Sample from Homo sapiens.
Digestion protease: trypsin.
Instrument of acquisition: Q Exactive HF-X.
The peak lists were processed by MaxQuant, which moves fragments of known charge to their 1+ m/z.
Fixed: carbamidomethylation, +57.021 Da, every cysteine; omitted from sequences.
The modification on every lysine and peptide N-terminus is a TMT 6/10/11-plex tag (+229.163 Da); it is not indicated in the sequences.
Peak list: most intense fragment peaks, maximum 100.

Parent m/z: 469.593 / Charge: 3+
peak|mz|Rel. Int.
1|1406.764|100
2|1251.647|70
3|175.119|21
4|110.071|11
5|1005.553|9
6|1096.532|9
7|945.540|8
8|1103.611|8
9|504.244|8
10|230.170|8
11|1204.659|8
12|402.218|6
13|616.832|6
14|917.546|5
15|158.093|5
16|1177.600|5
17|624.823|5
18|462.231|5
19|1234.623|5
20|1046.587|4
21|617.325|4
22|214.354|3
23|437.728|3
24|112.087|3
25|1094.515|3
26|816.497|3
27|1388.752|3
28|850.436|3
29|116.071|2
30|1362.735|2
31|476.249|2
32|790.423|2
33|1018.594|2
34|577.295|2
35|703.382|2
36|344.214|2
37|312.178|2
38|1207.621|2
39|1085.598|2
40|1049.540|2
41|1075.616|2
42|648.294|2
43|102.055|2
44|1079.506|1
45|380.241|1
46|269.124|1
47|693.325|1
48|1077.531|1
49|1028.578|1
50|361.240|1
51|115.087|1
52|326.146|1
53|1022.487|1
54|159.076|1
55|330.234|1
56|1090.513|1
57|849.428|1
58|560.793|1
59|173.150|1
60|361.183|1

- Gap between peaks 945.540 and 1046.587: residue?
  The distance between the peaks is 101.047, which fits the residue mass of threonine (T), 101.048.

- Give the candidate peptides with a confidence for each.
  - GDKGETGER, probability 99%

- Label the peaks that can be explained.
  175.119 = y1, 361.183 = y3, 462.231 = y4, 648.294 = y6, 1005.553 = y7, 560.793 = y8++, 402.218 = b2, 380.241 = b3++, 816.497 = b4, 945.540 = b5, 1046.587 = b6, 1103.611 = b7, 616.832 = b8++, 158.093 = y1-NH3, 1028.578 = b6-H2O, 1085.598 = b7-H2O, 917.546 = a5, 1018.594 = a6, 1075.616 = a7, 1406.764 = prec, 102.055 = imm. E, 112.087 = imm. R-NH3, 230.170 = cleaved tag

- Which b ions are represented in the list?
  b2, b3, b4, b5, b6, b7 and b8.

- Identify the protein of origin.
  Collagen alpha-1(III) chain (COL3A1, P02461), residues 1092 to 1100.

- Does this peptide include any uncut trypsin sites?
  Yes, 1: after K3.

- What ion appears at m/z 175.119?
  m/z 175.119: y1, the last residue (R), charge 1+.